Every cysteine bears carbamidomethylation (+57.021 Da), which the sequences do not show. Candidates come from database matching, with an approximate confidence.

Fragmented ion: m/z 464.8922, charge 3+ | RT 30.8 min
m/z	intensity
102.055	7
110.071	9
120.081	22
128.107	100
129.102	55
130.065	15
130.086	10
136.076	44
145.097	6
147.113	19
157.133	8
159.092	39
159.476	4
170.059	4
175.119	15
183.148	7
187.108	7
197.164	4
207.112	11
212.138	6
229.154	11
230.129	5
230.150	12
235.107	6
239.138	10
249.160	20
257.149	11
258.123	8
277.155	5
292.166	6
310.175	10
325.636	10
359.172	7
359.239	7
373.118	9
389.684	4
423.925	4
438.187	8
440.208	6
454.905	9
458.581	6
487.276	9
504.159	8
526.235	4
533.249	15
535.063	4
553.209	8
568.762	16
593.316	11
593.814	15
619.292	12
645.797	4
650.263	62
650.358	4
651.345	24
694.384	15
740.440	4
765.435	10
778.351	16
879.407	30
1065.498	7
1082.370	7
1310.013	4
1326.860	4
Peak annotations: 147.113 -> y1, 438.187 -> y3, 553.209 -> y4, 650.263 -> y5, 325.636 -> y5 2+, 778.351 -> y6, 389.684 -> y6 2+, 879.407 -> y7, 440.208 -> y7 2+, 1065.498 -> y8, 533.249 -> y8 2+, 568.762 -> y9 2+, 619.292 -> y10 2+, 257.149 -> b2, 129.102 -> y1-H2O, 130.086 -> y1-NH3, 239.138 -> b2-H2O, 310.175 -> b3-H2O, 128.107 -> a1, 229.154 -> a2, 212.138 -> int(TK-H2O), 230.129 -> int(AW-CO), 230.150 -> int(TK), 258.123 -> int(AW), 359.172 -> int(TAW), 373.118 -> int(PDC), 504.159 -> int(PDCM), 159.092 -> W immonium
Hits:
1. (ac)-LTAWTKPDCMK, 99%
Modifications: acetylation on the N-terminus
Formula: C61H97N15O18S2
Precursor mass error: -2.1 ppm
Source protein: Serpin B9 (SERPINB9, P50453)
Protein positions: 251-261
Taxon: Homo sapiens
Observed mass: 1391.655 Da

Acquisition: The sample was obtained from Homo sapiens. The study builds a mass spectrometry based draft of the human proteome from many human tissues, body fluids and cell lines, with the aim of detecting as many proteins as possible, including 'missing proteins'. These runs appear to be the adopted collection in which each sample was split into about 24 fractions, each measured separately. Digestion protease: trypsin. The technique used to fragment the peptides was HCD.